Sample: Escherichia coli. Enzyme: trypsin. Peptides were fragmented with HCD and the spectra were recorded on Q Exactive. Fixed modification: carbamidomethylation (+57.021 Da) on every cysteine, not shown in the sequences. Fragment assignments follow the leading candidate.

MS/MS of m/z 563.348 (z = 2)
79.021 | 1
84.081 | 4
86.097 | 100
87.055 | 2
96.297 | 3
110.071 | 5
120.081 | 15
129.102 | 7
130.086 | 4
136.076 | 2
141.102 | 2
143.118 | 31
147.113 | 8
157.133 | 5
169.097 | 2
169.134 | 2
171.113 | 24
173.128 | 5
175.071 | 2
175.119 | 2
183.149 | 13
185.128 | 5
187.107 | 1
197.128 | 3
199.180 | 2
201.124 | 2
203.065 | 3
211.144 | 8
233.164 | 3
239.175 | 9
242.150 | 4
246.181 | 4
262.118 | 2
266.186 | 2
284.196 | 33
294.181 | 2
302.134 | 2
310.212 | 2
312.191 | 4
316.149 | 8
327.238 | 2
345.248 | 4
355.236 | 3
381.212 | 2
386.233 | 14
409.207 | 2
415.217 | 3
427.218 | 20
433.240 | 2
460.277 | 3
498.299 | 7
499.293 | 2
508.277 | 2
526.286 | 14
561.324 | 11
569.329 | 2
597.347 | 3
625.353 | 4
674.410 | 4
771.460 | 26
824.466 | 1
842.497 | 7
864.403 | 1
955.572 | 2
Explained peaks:
mz,ion
84.08,imm(K-NH3)
86.10,imm(L/I)
129.10,y1-H2O
130.09,y1-NH3
141.10,internal AP-CO
143.12,a2
147.11,y1
157.13,internal LA-CO
169.10,internal AP
171.11,b2
183.15,internal PI-CO
185.13,internal LA
211.14,internal PI
246.18,y2
266.19,b3-H2O
284.20,b3
294.18,internal PIT-H2O
312.19,internal PIT
316.15,internal TDV
327.24,y3-H2O
345.25,y3
355.24,b4
386.23,y7^2
415.22,internal TDVV
427.22,internal PITD
460.28,y4
526.29,internal PITDV
561.32,y5
625.35,internal PITDVV
674.41,y6
771.46,y7
842.50,y8
955.57,y9
What it could be:
* GLLAPITDVVK (confidence 99%)
PTMs: none; Monoisotopic mass: 1124.6805 Da; Explained intensity: 80%; Bonds covered: 9 of 10; Protein match: Peptidase E (pepE, P0A7C7); Observed mass: 1124.681 Da; Order not shown by the fragments: G1-L2